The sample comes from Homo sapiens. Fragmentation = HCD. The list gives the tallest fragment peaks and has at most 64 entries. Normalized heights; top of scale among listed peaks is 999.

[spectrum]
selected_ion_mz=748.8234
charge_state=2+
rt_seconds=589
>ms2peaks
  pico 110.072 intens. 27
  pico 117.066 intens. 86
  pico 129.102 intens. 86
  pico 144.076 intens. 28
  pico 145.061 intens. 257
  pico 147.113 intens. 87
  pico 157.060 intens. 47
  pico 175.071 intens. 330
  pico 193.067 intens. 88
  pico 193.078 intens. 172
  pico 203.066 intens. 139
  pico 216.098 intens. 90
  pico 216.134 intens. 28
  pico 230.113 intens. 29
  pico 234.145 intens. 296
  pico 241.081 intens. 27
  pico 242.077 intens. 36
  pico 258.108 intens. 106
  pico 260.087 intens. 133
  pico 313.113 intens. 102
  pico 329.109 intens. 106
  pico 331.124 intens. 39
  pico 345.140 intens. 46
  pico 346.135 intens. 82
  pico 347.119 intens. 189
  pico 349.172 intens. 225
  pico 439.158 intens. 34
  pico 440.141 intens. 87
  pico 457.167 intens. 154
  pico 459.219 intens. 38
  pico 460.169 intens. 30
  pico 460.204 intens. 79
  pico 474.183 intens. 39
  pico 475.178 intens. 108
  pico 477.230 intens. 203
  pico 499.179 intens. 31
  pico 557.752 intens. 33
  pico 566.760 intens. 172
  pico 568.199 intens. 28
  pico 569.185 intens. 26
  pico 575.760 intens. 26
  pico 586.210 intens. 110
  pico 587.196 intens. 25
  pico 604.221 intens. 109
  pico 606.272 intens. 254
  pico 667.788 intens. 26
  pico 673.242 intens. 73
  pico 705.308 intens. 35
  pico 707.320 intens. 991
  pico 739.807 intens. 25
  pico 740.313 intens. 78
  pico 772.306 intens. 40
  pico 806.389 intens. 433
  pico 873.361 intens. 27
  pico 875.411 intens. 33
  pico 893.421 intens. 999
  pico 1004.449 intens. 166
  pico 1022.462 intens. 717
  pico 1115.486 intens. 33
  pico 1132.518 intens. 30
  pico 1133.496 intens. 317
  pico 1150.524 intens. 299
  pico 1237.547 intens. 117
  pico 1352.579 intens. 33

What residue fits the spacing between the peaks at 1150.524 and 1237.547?
It works out to 87.023, which fits serine (S) (residue mass 87.032).

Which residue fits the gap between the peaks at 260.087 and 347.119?
Measured gap 87.032 versus residue mass 87.032: a match to serine (S).

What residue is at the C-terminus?
K (lysine).

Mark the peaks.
{"y1 +K": 147.113, "y2 +S": 234.145, "y3 +D": 349.172, "y4 +Q": 477.230, "y5 +E": 606.272, "y6 +T": 707.320, "y7 +V": 806.389, "y8 +S": 893.421, "y9 +E": 1022.462, "y10 +Q": 1150.524, "y10^2+": 575.760, "y11 +S": 1237.547, "y12 +N(+0.98)": 1352.579, "y13^2+ +G": 705.308, "b2 +SG": 145.061, "b3 +N(+0.98)": 260.087, "b4 +S": 347.119, "b5 +Q": 475.178, "b6 +E": 604.221, "y1-H2O": 129.102, "y2-H2O": 216.134, "y4-H2O": 459.219, "y4-NH3": 460.204, "y8-H2O": 875.411, "y9-H2O": 1004.449, "y10-H2O": 1132.518, "y10-NH3": 1133.496, "y10-H2O^2+": 566.760, "y12-H2O^2+": 667.788, "b3-H2O": 242.077, "b4-H2O": 329.109, "b5-H2O": 457.167, "b6-H2O": 586.210, "b6-NH3": 587.196, "b7-H2O": 673.242, "b8-H2O": 772.306, "b9-H2O": 873.361, "a2": 117.066, "precursor-NH3^2+": 740.313, "int(N(+0.98)S-CO)": 175.071, "int(N(+0.98)S)": 203.066, "int(SQ)": 216.098, "int(QE-CO)": 230.113, "int(QE)": 258.108, "int(N(+0.98)SQ-H2O)": 313.113, "int(N(+0.98)SQ)": 331.124, "int(SQE)": 345.140, "int(N(+0.98)SQE)": 460.169, "int(TEQD)": 474.183}

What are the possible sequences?
SGN(+0.98)SQESVTEQDSK - 99%